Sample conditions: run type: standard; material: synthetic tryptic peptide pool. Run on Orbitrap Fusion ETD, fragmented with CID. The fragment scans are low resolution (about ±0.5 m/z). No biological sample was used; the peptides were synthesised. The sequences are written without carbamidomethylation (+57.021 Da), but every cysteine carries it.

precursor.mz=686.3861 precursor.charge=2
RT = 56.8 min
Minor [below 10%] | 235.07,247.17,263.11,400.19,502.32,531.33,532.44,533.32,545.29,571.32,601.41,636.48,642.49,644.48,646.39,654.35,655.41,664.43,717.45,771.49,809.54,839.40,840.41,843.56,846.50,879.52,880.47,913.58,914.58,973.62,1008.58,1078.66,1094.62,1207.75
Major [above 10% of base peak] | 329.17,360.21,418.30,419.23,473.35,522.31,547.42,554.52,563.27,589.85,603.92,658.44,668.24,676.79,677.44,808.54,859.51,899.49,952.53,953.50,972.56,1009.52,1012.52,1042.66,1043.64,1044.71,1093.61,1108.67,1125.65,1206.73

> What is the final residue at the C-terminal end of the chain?
Phenylalanine, F.

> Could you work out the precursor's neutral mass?
Evaluating 2 × (m/z − 1.00728) gives 1370.758 Da.

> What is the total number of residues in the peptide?
11 amino acid residues.

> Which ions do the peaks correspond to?
y2 at 329.17 | y3 at 400.19 | y6 at 771.49 | y7 at 899.49 | y8 at 1012.52 | y9 at 1125.65 | y9^2 at 563.27 | b2 at 247.17 | b3 at 360.21 | b4 at 473.35 | b5 at 601.41 | b7 at 859.51 | b8 at 972.56 | b9 at 1043.64 | b9^2 at 522.31 | b10 at 1206.73 | b10^2 at 603.92 | y9-H2O^2 at 554.52 | precursor-H2O^2 at 677.44 | b8 isotope at 973.62 | b9 isotope at 1044.71 | b10 isotope at 1207.75

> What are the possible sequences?
VFLLKEELAYF [secure]

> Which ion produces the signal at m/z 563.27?
The peak at m/z 563.27 is y9^2: the last 9 residues (LLKEELAYF), charge 2+.

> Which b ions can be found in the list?
b2, b3, b4, b5, b7, b8, b9 and b10.